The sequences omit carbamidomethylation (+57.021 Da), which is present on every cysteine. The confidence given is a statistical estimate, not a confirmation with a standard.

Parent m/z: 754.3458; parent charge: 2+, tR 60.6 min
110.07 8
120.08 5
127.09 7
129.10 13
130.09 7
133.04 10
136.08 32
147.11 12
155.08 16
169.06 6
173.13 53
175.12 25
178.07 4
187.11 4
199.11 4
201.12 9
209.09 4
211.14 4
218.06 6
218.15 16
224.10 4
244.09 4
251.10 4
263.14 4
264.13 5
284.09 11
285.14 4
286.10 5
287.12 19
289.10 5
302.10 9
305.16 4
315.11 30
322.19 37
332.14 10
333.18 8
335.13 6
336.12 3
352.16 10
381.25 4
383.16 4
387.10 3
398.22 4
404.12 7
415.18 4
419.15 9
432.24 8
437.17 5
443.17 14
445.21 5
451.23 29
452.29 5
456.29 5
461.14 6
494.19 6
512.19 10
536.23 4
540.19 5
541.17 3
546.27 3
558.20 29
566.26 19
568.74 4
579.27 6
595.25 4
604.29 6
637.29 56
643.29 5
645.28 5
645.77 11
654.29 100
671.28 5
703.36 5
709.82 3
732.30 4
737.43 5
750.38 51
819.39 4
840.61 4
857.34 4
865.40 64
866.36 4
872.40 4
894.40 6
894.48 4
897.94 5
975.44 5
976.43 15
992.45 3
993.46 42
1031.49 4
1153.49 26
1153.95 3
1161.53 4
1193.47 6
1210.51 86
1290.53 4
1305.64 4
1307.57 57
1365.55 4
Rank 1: SLPGCQDIADEFR [almost certain, 99%]
Intensity explained: 68%
From protein: Polyhomeotic-like protein 3 (PHC3, Q8NDX5)
Taxon: Homo sapiens
Precursor neutral mass: 1506.677 Da
Residues whose order the peaks leave open: S1-L2
Ion assignments:
| m/z | ion |
|---|---|
| 175.12 | y1 |
| 322.19 | y2 |
| 451.23 | y3 |
| 566.26 | y4 |
| 637.29 | y5 |
| 750.38 | y6 |
| 865.40 | y7 |
| 993.46 | y8 |
| 1153.49 | y9 |
| 1210.51 | y10 |
| 1307.57 | y11 |
| 654.29 | y11++ |
| 201.12 | b2 |
| 643.29 | b6 |
| 305.16 | y2-NH3 |
| 975.44 | y8-H2O |
| 976.43 | y8-NH3 |
| 568.74 | y9-NH3++ |
| 645.28 | y11-H2O++ |
| 645.77 | y11-NH3++ |
| 173.13 | a2 |
| 127.09 | int PG-CO |
| 155.08 | int PG |
| 211.14 | int LP |
| 218.06 | int GC |
| 244.09 | int QD |
| 289.10 | int CQ |
| 315.11 | int PGC |
| 404.12 | int CQD |
| 443.17 | int PGCQ |
| 461.14 | int GCQD |
| 558.20 | int PGCQD |
| 671.28 | int PGCQDI |
| 120.08 | Imm-F |
| 133.04 | Imm-C(cam) |

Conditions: The sample material stems from Homo sapiens. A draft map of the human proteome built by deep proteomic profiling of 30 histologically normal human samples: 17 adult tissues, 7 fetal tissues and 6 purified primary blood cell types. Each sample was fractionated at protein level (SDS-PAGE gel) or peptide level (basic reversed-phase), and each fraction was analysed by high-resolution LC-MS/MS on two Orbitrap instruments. Sample details: clinical group: histologically normal; time: adult; material: B cells; extract: basic reversed-phase peptide fractionation; method: basic reversed-phase fractionation, LTQ Orbitrap Elite; fraction: 01. Fragmentation was carried out by HCD.